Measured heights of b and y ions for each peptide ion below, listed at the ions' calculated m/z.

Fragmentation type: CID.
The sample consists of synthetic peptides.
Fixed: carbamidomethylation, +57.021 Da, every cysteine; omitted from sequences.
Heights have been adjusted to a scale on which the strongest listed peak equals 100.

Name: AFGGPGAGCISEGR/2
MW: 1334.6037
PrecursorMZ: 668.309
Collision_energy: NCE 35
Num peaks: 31
219.113 1 b2
232.140 8 y2
276.134 1 b3
333.156 4 b4
361.183 6 y3
389.679 1 y7^2+
425.198 1 y8^2+
430.208 2 b5
448.215 27 y4
453.709 1 y9^2+
487.230 6 b6
502.235 100 y10^2+
530.746 29 y11^2+
558.267 23 b7
559.256 80 y12^2+
561.299 11 y5
615.289 3 b8
632.791 11 y13^2+
721.330 13 y6
775.319 2 b9
778.351 93 y7
849.388 20 y8
888.403 8 b10
906.410 8 y9
975.435 2 b11
1003.463 26 y10
1060.484 4 y11
1104.478 5 b12
1117.505 12 y12
1161.499 1 b13
1264.574 1 y13

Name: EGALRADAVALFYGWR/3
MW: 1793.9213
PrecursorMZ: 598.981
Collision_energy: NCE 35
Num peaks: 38
175.119 3 y1
187.071 1 b2
258.108 1 b3
291.145 1 y4^2+
357.182 1 b7^2+
361.198 19 y2
364.679 14 y5^2+
371.193 1 b4
392.701 3 b8^2+
418.220 75 y3
421.221 17 y6^2+
442.235 17 b9^2+
456.740 13 y7^2+
477.754 56 b10^2+
527.294 1 b5
534.296 59 b11^2+
541.793 1 y9^2+
581.283 89 y4
599.306 1 y10^2+
607.830 19 b12^2+
634.825 1 y11^2+
689.362 74 b13^2+
713.358 1 b7
717.872 32 b14^2+
728.352 100 y5
769.417 2 y13^2+
784.395 4 b8
804.936 1 y14^2+
810.912 7 b15^2+
833.447 2 y15^2+
841.436 26 y6
883.463 9 b9
912.473 18 y7
954.500 19 b10
1011.541 1 y8
1067.584 7 b11
1197.605 2 y10
1214.653 1 b12

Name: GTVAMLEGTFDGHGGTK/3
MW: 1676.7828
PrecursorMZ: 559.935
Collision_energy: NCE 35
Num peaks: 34
159.076 1 b2
248.160 1 y2
250.135 1 y5^2+
258.145 2 b3
278.646 1 y6^2+
305.182 1 y3
329.182 7 b4
336.159 1 y7^2+
362.203 1 y4
409.693 2 y8^2+
460.217 8 y9^2+
460.222 8 b5
488.728 12 y10^2+
499.262 1 y5
553.249 7 y11^2+
556.284 1 y6
573.307 2 b6
609.791 19 y12^2+
671.311 2 y7
675.311 54 y13^2+
687.311 1 b14^2+
702.349 5 b7
710.830 100 y14^2+
715.822 3 b15^2+
759.371 1 b8
760.364 71 y15^2+
810.888 2 y16^2+
818.379 2 y8
860.418 1 b9
919.427 1 y9
976.448 1 y10
1007.487 1 b10
1105.491 1 y11
1122.514 1 b11

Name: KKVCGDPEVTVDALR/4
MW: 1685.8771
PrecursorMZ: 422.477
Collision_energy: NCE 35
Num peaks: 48
129.102 4 b2^2+
172.770 3 b4^3+
175.119 17 y1
180.124 1 y3^2+
191.777 1 b5^3+
230.120 1 b6^3+
237.637 5 y4^2+
257.197 1 b2
258.652 1 b4^2+
262.471 1 b7^3+
287.163 23 b5^2+
287.171 23 y5^2+
288.203 14 y2
305.485 2 b8^3+
337.695 26 y6^2+
338.508 14 b9^3+
344.676 2 b6^2+
356.266 4 b3
359.240 13 y3
372.190 53 b10^3+
387.229 9 y7^2+
393.202 4 b7^2+
405.213 56 b11^3+
443.555 8 b12^3+
451.751 1 y8^2+
457.724 37 b8^2+
467.234 10 b13^3+
474.267 100 y4
500.277 3 y9^2+
504.929 3 b14^3+
507.258 76 b9^2+
516.296 2 b4
520.268 5 y14^3+
557.782 79 b10^2+
557.791 79 y10^2+
573.318 25 b5
573.336 25 y5
586.301 1 y11^2+
607.316 9 b11^2+
664.829 5 b12^2+
674.383 12 y6
688.345 1 b6
700.348 2 b13^2+
756.890 1 b14^2+
773.452 1 y7
779.898 1 y14^2+
785.397 1 b7
914.440 1 b8

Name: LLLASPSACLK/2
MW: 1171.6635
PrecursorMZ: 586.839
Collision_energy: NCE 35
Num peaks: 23
227.175 40 b2
260.197 1 y2
338.178 1 y6^2+
340.259 29 b3
381.694 6 y7^2+
411.297 28 b4
417.213 1 y8^2+
420.228 3 y3
473.755 40 y9^2+
491.265 2 y4
498.329 35 b5
530.297 8 y10^2+
578.297 56 y5
595.381 1 b6
675.349 100 y6
682.413 1 b7
753.451 1 b8
762.381 96 y7
833.419 74 y8
913.481 2 b9
946.503 84 y9
1026.565 6 b10
1059.587 1 y10

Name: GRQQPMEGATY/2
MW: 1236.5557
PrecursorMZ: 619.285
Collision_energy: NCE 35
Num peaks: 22
182.081 3 y1
214.130 1 b2
283.129 29 y2
284.154 3 b5^2+
342.188 2 b3
354.166 2 y3
411.187 4 y4
414.195 1 b7^2+
470.247 49 b4
478.224 14 b9^2+
528.748 100 b10^2+
540.230 9 y5
567.300 2 b5
671.271 2 y6
698.340 14 b6
768.323 37 y7
827.383 27 b7
884.404 5 b8
896.382 5 y8
955.441 52 b9
1024.440 1 y9
1056.489 6 b10

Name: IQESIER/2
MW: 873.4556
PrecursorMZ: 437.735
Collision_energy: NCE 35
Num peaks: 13
175.119 2 y1
242.150 36 b2
304.162 4 y2
317.164 1 y5^2+
371.193 8 b3
381.193 12 y6^2+
417.246 2 y3
458.225 1 b4
504.278 16 y4
571.309 1 b5
633.320 100 y5
700.351 1 b6
761.379 7 y6

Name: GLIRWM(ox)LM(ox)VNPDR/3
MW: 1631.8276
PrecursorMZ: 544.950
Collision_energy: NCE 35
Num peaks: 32
171.113 4 b2
175.119 4 y1
194.103 1 y3^2+
220.653 1 b4^2+
251.124 1 y4^2+
284.197 3 b3
290.146 1 y2
300.659 4 y5^2+
313.692 1 b5^2+
374.176 9 y6^2+
387.199 57 y3
387.210 57 b6^2+
430.718 16 y7^2+
440.298 11 b4
443.752 20 b7^2+
501.242 44 y4
504.236 7 y8^2+
517.270 80 b8^2+
566.804 40 b9^2+
597.276 11 y9^2+
600.310 42 y5
623.825 50 b10^2+
626.377 3 b5
675.326 42 y10^2+
729.865 3 b12^2+
731.868 100 y11^2+
747.345 18 y6
773.413 13 b6
860.429 8 y7
886.497 10 b7
1033.532 6 b8
1132.601 1 b9

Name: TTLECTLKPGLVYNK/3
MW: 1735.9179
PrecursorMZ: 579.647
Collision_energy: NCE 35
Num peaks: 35
203.103 3 b2
261.156 1 y2
262.147 1 y4^2+
316.187 1 b3
347.200 1 y6^2+
395.727 11 y7^2+
424.219 1 y3
445.229 1 b4
459.774 4 y8^2+
474.247 2 b8^2+
516.316 2 y9^2+
523.287 2 y4
551.284 2 b10^2+
566.840 6 y10^2+
605.260 1 b5
607.826 1 b11^2+
636.372 1 y5
646.855 10 y11^2+
657.360 1 b12^2+
693.393 1 y6
706.308 1 b6
711.376 22 y12^2+
738.892 1 b13^2+
767.919 100 y13^2+
790.446 13 y7
795.913 1 b14^2+
818.442 5 y14^2+
819.392 6 b7
918.541 1 y8
947.487 2 b8
1044.539 1 b9
1132.672 1 y10
1214.645 1 b11
1313.713 1 b12
1476.777 1 b13